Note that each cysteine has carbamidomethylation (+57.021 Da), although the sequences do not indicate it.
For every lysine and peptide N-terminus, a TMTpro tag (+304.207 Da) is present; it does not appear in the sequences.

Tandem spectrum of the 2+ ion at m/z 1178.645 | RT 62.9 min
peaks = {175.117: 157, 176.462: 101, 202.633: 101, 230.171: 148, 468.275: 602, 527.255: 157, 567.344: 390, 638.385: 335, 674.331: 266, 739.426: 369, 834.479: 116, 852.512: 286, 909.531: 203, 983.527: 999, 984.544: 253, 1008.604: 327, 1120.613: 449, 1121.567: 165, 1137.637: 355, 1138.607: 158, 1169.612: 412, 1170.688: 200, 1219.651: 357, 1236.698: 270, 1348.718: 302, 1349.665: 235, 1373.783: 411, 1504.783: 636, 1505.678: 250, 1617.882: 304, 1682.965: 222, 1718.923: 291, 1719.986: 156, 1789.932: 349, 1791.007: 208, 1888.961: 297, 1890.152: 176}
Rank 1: YVATLGVEVHPLVFHTNR, probability 99%
Elemental formula: C103[13C]7H171N27[15N]2O28
Theoretical neutral mass: 2355.3024 Da
Explained intensity: 73%
Neutral mass: 2355.275 Da
Annotated peaks:
y8 983.527
y13 1504.783
b1 468.275
y9 1120.613
b10 1373.783
b2 567.344
b4 739.426
y10 1219.651
b8 1137.637
y16 1789.932
b3 638.385
b7 1008.604
y14 1617.882
y11 1348.718
y15 1718.923
b5 852.512
b9 1236.698
y5 674.331
b13 1682.965
b6 909.531
y4 527.255
y1 175.117

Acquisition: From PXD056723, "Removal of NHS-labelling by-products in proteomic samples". The study covers Homo sapiens and Bos taurus. Sample conditions: strain: Expi293; material: cell line tryptic peptides; treatment: Tris quench. Cleaved with trypsin. Precursors were fragmented using HCD; instrument: Orbitrap Ascend.